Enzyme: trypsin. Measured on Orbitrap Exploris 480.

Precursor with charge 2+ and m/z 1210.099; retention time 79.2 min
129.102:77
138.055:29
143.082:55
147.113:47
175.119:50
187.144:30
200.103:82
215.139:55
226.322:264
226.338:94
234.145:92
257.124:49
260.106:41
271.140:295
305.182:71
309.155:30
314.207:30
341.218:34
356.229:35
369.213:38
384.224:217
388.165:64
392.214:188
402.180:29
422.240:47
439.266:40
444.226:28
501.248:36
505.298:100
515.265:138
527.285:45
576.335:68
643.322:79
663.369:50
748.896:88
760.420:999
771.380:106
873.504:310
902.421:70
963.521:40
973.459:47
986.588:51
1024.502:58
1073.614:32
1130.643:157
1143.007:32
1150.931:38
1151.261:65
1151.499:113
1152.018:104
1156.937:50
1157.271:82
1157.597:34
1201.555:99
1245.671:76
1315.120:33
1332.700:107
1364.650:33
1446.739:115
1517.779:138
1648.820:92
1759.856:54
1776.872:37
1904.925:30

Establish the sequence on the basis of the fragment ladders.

For precursor m/z 1210.099 and charge 2+: neutral mass 2418.183 Da.

y series, read from the C-terminus, starting from water plus a proton (19.018):
y1 147.113: +128.095 = K
y2 234.145: +87.032 = S
y3 305.182: +71.037 = A
y4 392.214: +87.032 = S
y5 505.298: +113.084 = L/I
y6 576.335: +71.037 = A
y7 663.369: +87.034 = S
y8 760.420: +97.051 = P
y9 873.504: +113.084 = L/I
y10 986.588: +113.084 = L/I
y11 1073.614: +87.026 = S
y12 1130.643: +57.029 = G
y13 1245.671: +115.028 = a mass that would fit D
y14 1332.700: +87.029 = S
y15 1446.739: +114.039 = N
y16 1517.779: +71.040 = A
y17 1648.820: +131.041 = M
y18 1776.872: +128.052 = Q
y19 1904.925: +128.053 = Q
MH+ minus the last y ion: 514.27 = residues left unassigned

From a start of one proton (1.007), the b ions read from the N-terminal end:
b2 143.082: +142.075 = a mass that would fit A + A
b3 271.140: +128.058 = Q
b4 384.224: +113.084 = L/I
b5 515.265: +131.041 = M
b6 643.322: +128.057 = Q
b7 771.380: +128.058 = Q
b8 902.421: +131.041 = M
b9 973.459: +71.038 = A

That gives <142.075>QLMQQMANS<115.028>GSLLPSALSASK; these steps do not settle the rest. L stands for leucine or isoleucine, which have the same mass.

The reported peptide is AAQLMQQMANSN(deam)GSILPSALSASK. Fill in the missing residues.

142.075 Da is AA, whose residues add up to 142.074.
115.028 Da is N(deam), whose residues add up to 115.027.
Peptide mass: 2418.188 Da (calculated).

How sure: 0.99
Peak labels: 147.113: y1; 234.145: y2; 305.182: y3; 392.214: y4; 505.298: y5; 576.335: y6; 663.369: y7; 760.420: y8; 873.504: y9; 986.588: y10; 1073.614: y11; 1130.643: y12; 1245.671: y13; 1332.700: y14; 1446.739: y15; 1517.779: y16; 1648.820: y17; 1776.872: y18; 1904.925: y19; 143.082: b2; 271.140: b3; 384.224: b4; 515.265: b5; 643.322: b6; 771.380: b7; 902.421: b8; 973.459: b9; 129.102: y1-H2O; 1759.856: y18-NH3; 356.229: a4; 200.103: int(AQ); 257.124: int(QQ); 260.106: int(MQ); 314.207: int(SIL); 369.213: int(LPSA); 388.165: int(MQQ); 444.226: int(AQLM); 501.248: int(QLMQ); 527.285: int(PSALSA)